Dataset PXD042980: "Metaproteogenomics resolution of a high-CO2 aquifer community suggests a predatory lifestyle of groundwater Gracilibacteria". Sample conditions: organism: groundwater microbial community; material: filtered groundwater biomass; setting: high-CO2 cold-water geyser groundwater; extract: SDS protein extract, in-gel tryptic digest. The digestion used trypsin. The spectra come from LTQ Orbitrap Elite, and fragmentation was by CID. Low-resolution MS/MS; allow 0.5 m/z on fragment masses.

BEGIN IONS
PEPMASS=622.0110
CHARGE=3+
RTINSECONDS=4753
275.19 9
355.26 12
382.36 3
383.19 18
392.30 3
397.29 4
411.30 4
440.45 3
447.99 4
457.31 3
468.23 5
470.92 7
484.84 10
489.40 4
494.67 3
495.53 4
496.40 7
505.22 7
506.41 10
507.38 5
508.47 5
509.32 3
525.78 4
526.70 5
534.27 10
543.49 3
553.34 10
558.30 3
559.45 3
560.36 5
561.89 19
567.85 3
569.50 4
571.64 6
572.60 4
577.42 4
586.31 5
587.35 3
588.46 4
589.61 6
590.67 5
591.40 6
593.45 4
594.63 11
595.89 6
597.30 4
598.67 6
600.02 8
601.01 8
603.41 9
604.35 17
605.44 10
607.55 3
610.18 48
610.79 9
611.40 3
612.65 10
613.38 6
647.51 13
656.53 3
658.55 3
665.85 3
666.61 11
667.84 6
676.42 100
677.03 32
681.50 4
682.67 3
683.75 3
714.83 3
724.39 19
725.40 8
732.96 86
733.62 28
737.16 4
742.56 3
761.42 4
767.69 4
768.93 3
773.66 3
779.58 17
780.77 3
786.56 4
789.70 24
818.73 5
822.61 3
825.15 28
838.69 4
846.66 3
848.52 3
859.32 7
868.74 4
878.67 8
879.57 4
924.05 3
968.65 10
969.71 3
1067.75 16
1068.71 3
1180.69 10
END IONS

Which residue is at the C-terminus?
Lysine (K)

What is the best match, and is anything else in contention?
QSALLDNPFVLLYDKK 0.99

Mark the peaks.
275.19 [y2]; 383.19 [b4-NH3]; 484.84 [b9-H2O 2+]; 534.27 [b10-H2O 2+]; 553.34 [y4]; 561.89 [y9 2+]; 647.51 [b12-H2O 2+]; 666.61 [y5]; 676.42 [y11 2+]; 732.96 [y12 2+]; 742.56 [b7]; 779.58 [y6]; 780.77 [y6 iso1]; 789.70 [y13 2+]; 825.15 [y14 2+]; 878.67 [y7]; 879.57 [y7 iso1]; 968.65 [b9-H2O]; 969.71 [b9-H2O iso1]; 1180.69 [b11-H2O]